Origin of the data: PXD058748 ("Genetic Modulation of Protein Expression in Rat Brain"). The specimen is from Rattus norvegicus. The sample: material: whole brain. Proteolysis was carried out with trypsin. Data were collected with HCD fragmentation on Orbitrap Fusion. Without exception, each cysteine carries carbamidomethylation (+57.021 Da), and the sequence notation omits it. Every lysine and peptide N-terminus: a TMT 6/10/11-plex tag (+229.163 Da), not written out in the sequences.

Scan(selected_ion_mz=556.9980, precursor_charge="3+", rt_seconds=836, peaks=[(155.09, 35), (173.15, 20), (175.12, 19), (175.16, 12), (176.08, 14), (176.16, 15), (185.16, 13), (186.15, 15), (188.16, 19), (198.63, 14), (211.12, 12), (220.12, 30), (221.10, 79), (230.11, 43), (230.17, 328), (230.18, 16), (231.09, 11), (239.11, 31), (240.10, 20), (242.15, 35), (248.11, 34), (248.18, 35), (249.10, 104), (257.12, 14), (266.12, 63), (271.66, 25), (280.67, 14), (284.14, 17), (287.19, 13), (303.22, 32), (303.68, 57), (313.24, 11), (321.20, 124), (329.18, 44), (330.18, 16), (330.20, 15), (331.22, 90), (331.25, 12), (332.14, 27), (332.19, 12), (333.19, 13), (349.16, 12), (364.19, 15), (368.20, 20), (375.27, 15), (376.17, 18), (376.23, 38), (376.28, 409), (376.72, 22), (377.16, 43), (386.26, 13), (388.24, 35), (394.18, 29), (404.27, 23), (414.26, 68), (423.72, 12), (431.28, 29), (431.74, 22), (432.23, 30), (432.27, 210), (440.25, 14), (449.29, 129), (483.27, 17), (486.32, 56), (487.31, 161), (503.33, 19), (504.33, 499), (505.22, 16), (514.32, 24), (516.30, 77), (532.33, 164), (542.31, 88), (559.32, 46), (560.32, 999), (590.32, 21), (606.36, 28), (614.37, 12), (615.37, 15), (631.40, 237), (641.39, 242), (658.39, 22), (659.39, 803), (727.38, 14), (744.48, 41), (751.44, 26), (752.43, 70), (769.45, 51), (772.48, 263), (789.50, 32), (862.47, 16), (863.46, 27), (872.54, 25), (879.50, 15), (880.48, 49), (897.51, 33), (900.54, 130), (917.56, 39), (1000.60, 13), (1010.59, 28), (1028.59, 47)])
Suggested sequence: TTQVIQQHQK
Certainty: secure, 99%
Runners-up: none close
Share of listed intensity explained: 77% | Bonds covered: 9 of 9 | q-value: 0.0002 | From protein: N-acetylgalactosamine-6-sulfatase (Galns, Q32KJ6) | Position in protein: 470-479 | Taxon: Rattus norvegicus | Observed mass: 1667.972 Da | Residues the ladder does not order: none
Peak assignments:
  230.11 TQ internal
  230.17 intact tag
  242.15 IQ internal
  257.12 QQ internal
  266.12 QH internal
  303.22 a1
  321.20 y3^2
  329.18 TQV internal
  331.22 b1
  376.28 y1
  376.72 y4-17^2
  394.18 QQH internal
  404.27 a2
  414.26 b2-18
  432.27 b2
  486.32 y2-18
  487.31 y2-17
  504.33 y2
  532.33 a3
  542.31 b3-18
  560.32 b3
  631.40 a4
  641.39 y3
  659.39 b4
  744.48 a5
  751.44 y4-18
  752.43 y4-17
  769.45 y4
  772.48 b5
  872.54 a6
  880.48 y5-17
  897.51 y5
  900.54 b6
  1000.60 a7
  1010.59 y6
  1028.59 b7